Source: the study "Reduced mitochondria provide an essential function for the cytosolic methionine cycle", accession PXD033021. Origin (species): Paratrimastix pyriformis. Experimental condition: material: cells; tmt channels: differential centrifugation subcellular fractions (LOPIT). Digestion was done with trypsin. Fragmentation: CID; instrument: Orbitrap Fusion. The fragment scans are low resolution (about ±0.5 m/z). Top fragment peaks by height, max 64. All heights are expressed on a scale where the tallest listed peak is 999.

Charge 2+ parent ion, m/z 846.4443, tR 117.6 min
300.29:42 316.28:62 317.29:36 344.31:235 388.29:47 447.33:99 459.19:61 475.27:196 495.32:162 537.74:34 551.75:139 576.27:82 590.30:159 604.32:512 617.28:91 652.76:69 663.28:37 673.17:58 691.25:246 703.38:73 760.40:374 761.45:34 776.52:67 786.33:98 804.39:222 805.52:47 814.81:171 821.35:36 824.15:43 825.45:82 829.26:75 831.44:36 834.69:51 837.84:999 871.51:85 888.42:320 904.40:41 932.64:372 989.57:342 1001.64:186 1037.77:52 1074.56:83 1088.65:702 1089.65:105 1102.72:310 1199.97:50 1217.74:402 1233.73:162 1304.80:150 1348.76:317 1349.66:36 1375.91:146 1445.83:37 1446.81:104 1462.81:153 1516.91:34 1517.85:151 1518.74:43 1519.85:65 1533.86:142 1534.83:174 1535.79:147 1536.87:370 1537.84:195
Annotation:
388.29 → y4
459.19 → y5
590.30 → y6
703.38 → y7
760.40 → y8
888.42 → y9
1001.64 → y10
1088.65 → y11
1217.74 → y12
1348.76 → y13
344.31 → b1
475.27 → b2
604.32 → b3
691.25 → b4
804.39 → b5
932.64 → b6
989.57 → b7
1102.72 → b8
1233.73 → b9
1304.80 → b10
1375.91 → b11
1446.81 → b12
1517.85 → b13
300.29 → y3-NH3
871.51 → y9-NH3
786.33 → b5-H2O
316.28 → a1
447.33 → a2
576.27 → a3
663.28 → a4
776.52 → a5
904.40 → a6
837.84 → precursor-H2O²⁺
761.45 → y8 M+1
805.52 → b5 M+1
1089.65 → y11 M+1
1349.66 → y13 M+1
1518.74 → b13 M+1
Candidates:
1) (tmt)-NMESLQGIMAAAAR (prob. 99%)
Molecular formula: C67[13C]4H123N20[15N]O22S2 | Error: +2.5 ppm | Cleavages seen: 13 of 13 | Protein's organism: Paratrimastix pyriformis | Measured neutral mass: 1690.874 Da | Specificity: one end was not made by the enzyme